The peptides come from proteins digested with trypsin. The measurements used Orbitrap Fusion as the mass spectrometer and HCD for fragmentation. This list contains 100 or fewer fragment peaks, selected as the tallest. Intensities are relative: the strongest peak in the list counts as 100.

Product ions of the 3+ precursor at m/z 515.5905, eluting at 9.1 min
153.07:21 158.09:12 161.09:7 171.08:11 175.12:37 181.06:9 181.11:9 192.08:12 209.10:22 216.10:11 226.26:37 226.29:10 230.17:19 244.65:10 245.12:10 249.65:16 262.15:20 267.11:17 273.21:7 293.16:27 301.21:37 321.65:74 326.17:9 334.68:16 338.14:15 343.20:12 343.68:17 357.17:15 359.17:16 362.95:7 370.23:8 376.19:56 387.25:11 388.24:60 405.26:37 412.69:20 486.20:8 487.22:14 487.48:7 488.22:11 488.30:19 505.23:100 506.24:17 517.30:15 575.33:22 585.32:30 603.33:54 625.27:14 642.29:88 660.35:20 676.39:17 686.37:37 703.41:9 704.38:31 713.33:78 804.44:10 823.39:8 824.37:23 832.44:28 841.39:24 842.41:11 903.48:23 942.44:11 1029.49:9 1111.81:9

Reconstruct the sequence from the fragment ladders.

The precursor has m/z 515.5905 and charge 3+, which gives a neutral mass of 1543.750 Da.

Reading from the C-terminal end, the y series starts at water plus a proton (19.018):
y1 175.12: +156.10 = R
y2 262.15: +87.03 = S
y3 376.19: +114.04 = N
y4 505.23: +129.04 = E
y5 642.29: +137.06 = H
y6 713.33: +71.04 = A
y7 841.39: +128.06 = Q
y8 942.44: +101.05 = T
From the last y ion to the whole peptide (MH+): 602.32 = an open gap

b ions, from the N-terminus, starting at a proton (1.007):
b1 301.21: +300.20 = A with the terminal +229.16
b2 388.24: +87.03 = S
b4 603.33: +215.09 = a gap (could be N + T, or Q + S, in either order)
b5 704.38: +101.05 = T
b6 832.44: +128.06 = Q
b7 903.48: +71.04 = A

Result: (tmt)-AS(215.09 Da)TQAHENSR, incomplete where a mass is shown.

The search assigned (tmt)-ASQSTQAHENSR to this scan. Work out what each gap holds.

The gap of 215.09 is QS, calculated 215.091.
Total: 1543.754 Da calculated, 1543.750 Da from the precursor.

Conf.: firm
Fragment ions: y1 at 175.12, y2 at 262.15, y3 at 376.19, y4 at 505.23, y5 at 642.29, y5^2 at 321.65, y6 at 713.33, y6^2 at 357.17, y7 at 841.39, y8 at 942.44, b1 at 301.21, b2 at 388.24, b4 at 603.33, b5 at 704.38, b6 at 832.44, b7 at 903.48, y1-NH3 at 158.09, y2-NH3 at 245.12, y3-NH3 at 359.17, y4-H2O at 487.22, y5-NH3 at 625.27, y7-NH3 at 824.37, y7-NH3^2 at 412.69, b2-H2O at 370.23, b4-H2O at 585.32, b5-H2O at 686.37, a1 at 273.21, a3 at 488.30, a4 at 575.33, a6 at 804.44, internal AH-CO at 181.11, internal AH at 209.10, internal SQ at 216.10, internal HE at 267.11, internal AHE at 338.14, tag ion at 230.17